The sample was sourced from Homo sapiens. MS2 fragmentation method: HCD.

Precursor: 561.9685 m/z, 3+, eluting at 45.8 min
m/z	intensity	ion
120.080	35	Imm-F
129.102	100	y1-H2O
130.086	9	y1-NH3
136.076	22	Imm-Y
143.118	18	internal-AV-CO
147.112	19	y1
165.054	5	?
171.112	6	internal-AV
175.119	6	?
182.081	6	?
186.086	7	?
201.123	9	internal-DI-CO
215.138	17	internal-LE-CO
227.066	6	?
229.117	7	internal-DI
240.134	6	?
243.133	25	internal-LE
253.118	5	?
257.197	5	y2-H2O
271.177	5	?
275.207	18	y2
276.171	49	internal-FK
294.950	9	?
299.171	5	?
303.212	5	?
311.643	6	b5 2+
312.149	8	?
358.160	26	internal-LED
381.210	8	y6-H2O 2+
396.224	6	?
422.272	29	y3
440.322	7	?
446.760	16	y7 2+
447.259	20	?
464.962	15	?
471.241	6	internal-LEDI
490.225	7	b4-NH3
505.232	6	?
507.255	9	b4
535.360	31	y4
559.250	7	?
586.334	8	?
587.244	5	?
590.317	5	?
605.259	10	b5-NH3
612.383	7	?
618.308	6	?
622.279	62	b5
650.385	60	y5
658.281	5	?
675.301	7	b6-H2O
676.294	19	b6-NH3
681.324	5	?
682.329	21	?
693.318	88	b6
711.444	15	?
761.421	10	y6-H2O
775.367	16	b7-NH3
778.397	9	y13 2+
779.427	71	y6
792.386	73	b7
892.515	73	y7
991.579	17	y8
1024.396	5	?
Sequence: KSYQDAVLEDIFKK, probability 0.99
Elemental formula: C77H122N18O24
Monoisotopic mass: 1682.8879 Da
Share of listed intensity explained: 82%
Bonds covered: 11 of 13
Source protein: Peptidyl-prolyl cis-trans isomerase FKBP7 (FKBP7, Q9Y680)
Position in protein: 187-200
Organism: Homo sapiens
Order not fixed by the main ion series: S2-Q4